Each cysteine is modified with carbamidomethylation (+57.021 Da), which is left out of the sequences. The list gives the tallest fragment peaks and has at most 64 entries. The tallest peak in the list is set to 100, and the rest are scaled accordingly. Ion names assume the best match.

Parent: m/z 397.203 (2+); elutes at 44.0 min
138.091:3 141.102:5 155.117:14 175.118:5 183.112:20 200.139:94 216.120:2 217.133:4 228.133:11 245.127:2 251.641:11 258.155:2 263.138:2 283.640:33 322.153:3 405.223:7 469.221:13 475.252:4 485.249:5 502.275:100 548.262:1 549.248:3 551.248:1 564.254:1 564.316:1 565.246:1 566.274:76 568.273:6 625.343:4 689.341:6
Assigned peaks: {"175.12": "y1", "322.15": "y2", "469.22": "y3", "566.27": "y4", "283.64": "y4^2", "228.13": "b2", "258.16": "y2-CH4SO", "405.22": "y3-CH4SO", "502.28": "y4-CH4SO", "548.26": "y4-H2O", "549.25": "y4-NH3", "251.64": "y4-CH4SO^2", "200.14": "a2", "217.13": "internal PF-CO", "245.13": "internal PF"}
What it could be:
- NLPFM(ox)R 98%
PTMs: oxidation on M5
Chemical formula: C35H56N10O9S
Share of listed intensity explained: 83%
Protein: Ubiquitin carboxyl-terminal hydrolase 25 (USP25, Q9UHP3)
Residues: 218-223

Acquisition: Sample species: Homo sapiens. The digestion used trypsin. Fragmentation: HCD.